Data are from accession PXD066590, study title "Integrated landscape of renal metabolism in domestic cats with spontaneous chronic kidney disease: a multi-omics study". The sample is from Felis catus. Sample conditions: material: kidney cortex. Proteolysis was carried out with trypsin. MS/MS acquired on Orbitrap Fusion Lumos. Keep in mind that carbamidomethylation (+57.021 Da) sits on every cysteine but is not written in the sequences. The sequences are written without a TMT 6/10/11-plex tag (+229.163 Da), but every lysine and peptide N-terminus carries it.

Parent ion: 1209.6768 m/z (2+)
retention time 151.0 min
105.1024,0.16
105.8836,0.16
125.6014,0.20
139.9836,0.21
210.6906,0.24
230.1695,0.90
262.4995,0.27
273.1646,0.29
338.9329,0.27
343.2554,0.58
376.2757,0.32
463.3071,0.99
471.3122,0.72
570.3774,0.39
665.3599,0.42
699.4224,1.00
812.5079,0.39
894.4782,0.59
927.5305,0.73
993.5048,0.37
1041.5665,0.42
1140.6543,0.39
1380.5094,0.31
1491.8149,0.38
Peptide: LQVELDNVTGLLTQSDSK
ID confidence: secure, 99%
Mods: only the fixed ones
Molecular formula: C99[13C]8H182N24[15N]2O36
Monoisotopic mass: 2417.3419 Da
Precursor error: -1.2 ppm
Explained intensity: 77%
Bonds covered: 12 of 17
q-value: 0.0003
From protein: Myosin-9 (MYH9, A0ABI7YXZ1)
Precursor neutral mass: 2417.339 Da
Order not shown by the fragments: T9-L12, T13-Q14, S15-D16
Annotated peaks: 230.1695 whole tag; 343.2554 b1; 376.2757 y1; 463.3071 y2; 471.3122 b2; 570.3774 b3; 665.3599 y4; 699.4224 b4; 812.5079 b5; 894.4782 y6; 927.5305 b6; 1041.5665 b7; 1140.6543 b8; 1491.8149 y12